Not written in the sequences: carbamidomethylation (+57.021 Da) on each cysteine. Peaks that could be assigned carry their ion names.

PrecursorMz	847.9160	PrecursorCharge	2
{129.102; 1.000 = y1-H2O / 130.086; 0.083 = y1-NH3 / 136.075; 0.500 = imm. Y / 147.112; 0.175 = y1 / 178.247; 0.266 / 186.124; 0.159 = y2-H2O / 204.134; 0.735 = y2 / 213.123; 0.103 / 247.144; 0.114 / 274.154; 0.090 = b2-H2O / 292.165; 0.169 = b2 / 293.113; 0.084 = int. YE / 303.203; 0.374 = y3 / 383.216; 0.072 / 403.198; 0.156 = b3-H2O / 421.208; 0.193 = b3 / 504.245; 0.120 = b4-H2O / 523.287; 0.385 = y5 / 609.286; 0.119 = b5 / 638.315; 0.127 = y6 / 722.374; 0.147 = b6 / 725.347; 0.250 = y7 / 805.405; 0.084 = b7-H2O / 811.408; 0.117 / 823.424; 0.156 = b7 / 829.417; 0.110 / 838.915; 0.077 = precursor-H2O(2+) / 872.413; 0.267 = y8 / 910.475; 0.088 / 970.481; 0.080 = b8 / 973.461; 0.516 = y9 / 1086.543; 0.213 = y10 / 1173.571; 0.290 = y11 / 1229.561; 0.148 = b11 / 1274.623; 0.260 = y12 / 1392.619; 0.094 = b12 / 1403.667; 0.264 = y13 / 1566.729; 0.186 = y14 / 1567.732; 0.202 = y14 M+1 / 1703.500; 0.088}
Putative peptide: KYETSITFSDGYVGK (high, 99%)
Modified residues: none; Elemental formula: C77H115N17O26; Calculated mass: 1693.8199 Da; Error: -1.5 ppm; Share of listed intensity explained: 89%; Cleavages seen: 14 of 14

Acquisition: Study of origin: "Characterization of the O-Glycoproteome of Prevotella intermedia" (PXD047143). The sample was obtained from Prevotella intermedia ATCC 25611 = DSM 20706. Experimental condition: strain: ATCC 25611. The proteins were cleaved with trypsin. Acquisition instrument: Orbitrap Fusion Lumos.